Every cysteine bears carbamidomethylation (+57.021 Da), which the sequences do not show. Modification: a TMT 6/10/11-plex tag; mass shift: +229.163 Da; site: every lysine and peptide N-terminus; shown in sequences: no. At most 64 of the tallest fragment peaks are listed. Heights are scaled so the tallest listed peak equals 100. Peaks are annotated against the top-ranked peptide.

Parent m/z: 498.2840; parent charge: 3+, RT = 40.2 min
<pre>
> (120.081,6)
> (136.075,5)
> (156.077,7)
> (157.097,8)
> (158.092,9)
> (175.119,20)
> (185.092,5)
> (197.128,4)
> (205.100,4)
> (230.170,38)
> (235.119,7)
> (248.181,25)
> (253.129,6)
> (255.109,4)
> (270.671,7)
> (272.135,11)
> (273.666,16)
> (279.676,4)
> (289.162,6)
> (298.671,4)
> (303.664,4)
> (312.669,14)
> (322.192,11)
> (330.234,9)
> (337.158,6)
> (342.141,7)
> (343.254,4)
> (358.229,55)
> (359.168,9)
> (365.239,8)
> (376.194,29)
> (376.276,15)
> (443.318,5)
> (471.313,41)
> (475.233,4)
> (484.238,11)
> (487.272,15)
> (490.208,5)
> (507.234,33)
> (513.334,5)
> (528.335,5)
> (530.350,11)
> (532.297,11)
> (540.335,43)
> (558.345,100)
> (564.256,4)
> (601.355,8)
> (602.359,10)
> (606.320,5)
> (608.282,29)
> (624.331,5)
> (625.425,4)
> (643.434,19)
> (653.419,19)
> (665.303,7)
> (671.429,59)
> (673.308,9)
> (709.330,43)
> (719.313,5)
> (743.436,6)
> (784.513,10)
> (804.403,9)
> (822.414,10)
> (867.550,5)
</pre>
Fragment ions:
mz,ion
175.12,y1
289.16,y2
376.19,y3
507.23,y4
608.28,y5
709.33,y6
822.41,y7
358.23,b1
471.31,b2
558.35,b3
671.43,b4
784.51,b5
158.09,y1-NH3
272.14,y2-NH3
359.17,y3-NH3
490.21,y4-NH3
804.40,y7-H2O
540.34,b3-H2O
653.42,b4-H2O
867.55,b6-H2O
330.23,a1
443.32,a2
530.35,a3
643.43,a4
230.17,cleaved tag
Match: QLSLLTTMSNR - confident, 99%
Molecular formula: C60[13C]4H114N17[15N]O20S | Explained intensity: 68% | Bond coverage: 10 of 10 | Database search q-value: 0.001 | Source protein: Vitamin D-binding protein (Gc, A0A8I5ZW66) | Residues: 202-212 | Precursor neutral mass: 1491.830 Da

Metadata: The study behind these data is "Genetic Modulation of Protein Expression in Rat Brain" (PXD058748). The sample analysed here came from Rattus norvegicus. Recorded for this sample: material: whole brain. Proteins were proteolysed with trypsin. Mass spectrometer Orbitrap Fusion, fragmentation HCD.